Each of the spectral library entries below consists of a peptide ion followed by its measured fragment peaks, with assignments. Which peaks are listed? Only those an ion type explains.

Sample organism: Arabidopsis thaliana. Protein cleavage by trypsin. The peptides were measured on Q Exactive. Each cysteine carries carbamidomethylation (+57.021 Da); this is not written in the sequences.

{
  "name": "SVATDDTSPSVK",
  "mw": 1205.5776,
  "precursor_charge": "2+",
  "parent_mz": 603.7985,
  "ions": [[129.10, 25, "y1-H2O"], [130.09, 9, "y1-NH3"], [145.10, 9, "internal AT-CO"], [147.11, 13, "y1"], [159.11, 100, "a2"], [173.09, 8, "internal AT"], [187.11, 50, "b2"], [217.08, 2, "internal TD"], [246.18, 2, "y2"], [258.15, 10, "b3"], [332.11, 2, "internal TDD"], [333.22, 2, "y3"], [359.19, 2, "b4"], [430.27, 30, "y4"], [501.74, 9, "y10-H2O++"], [517.30, 12, "y5"], [618.35, 14, "y6"], [733.38, 16, "y7"], [848.41, 31, "y8"], [949.45, 28, "y9"], [1002.48, 9, "y10-H2O"], [1003.46, 4, "y10-NH3"], [1020.49, 48, "y10"]]
}
Estimated probability: 99%

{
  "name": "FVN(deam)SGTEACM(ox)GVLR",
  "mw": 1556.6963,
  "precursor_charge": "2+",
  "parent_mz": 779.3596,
  "ions": [[120.08, 81, "F immonium"], [141.07, 2, "internal GT-H2O"], [159.08, 2, "internal GT"], [175.07, 4, "internal N(deam)S-CO"], [175.12, 18, "y1"], [185.06, 3, "internal N(deam)S-H2O"], [203.07, 4, "internal N(deam)S"], [219.15, 100, "a2"], [247.15, 20, "b2"], [288.20, 14, "y2"], [302.14, 4, "internal VN(deam)S"], [361.14, 3, "internal N(deam)SGT"], [444.30, 12, "y4"], [449.20, 3, "b4"], [506.23, 3, "b5"], [527.34, 3, "y5-CH4SO"], [546.25, 3, "y10-H2O++"], [591.33, 6, "y5"], [647.28, 2, "y12-H2O++"], [656.29, 4, "y12++"], [673.82, 3, "y13-CH4SO++"], [687.37, 11, "y6-CH4SO"], [705.82, 3, "y13++"], [751.36, 19, "y6"], [758.40, 18, "y7-CH4SO"], [822.40, 29, "y7"], [887.44, 13, "y8-CH4SO"], [951.45, 19, "y8"], [988.50, 7, "y9-CH4SO"], [1045.52, 22, "y10-CH4SO"], [1052.49, 7, "y9"], [1091.49, 2, "y10-H2O"], [1109.51, 21, "y10"], [1132.54, 12, "y11-CH4SO"], [1196.54, 9, "y11"], [1247.57, 54, "y12-CH4SO"], [1293.56, 7, "y12-H2O"], [1311.57, 45, "y12"]]
}
Estimated probability: 99%

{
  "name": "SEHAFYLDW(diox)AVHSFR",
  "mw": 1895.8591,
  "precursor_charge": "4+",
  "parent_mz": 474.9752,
  "ions": [[120.08, 38, "F immonium"], [136.08, 100, "Y immonium"], [175.12, 35, "y1"], [273.64, 13, "y4++"], [322.19, 5, "y2"], [336.13, 3, "b3-H2O"], [354.14, 19, "b3"], [405.14, 20, "internal DW(diox)A"], [409.22, 31, "y3"], [425.18, 30, "b4"], [447.19, 11, "internal LDW(diox)"], [459.22, 8, "y7-NH3++"], [516.24, 4, "y8-H2O++"], [525.25, 37, "y8++"], [544.25, 11, "a5"], [546.28, 64, "y4"], [572.25, 31, "b5"], [581.79, 9, "y9++"], [645.35, 31, "y5"], [707.32, 4, "a6"], [716.39, 20, "y6"], [735.31, 18, "b6"], [934.46, 4, "y7"], [1049.48, 9, "y8"]]
}
Estimated probability: 90%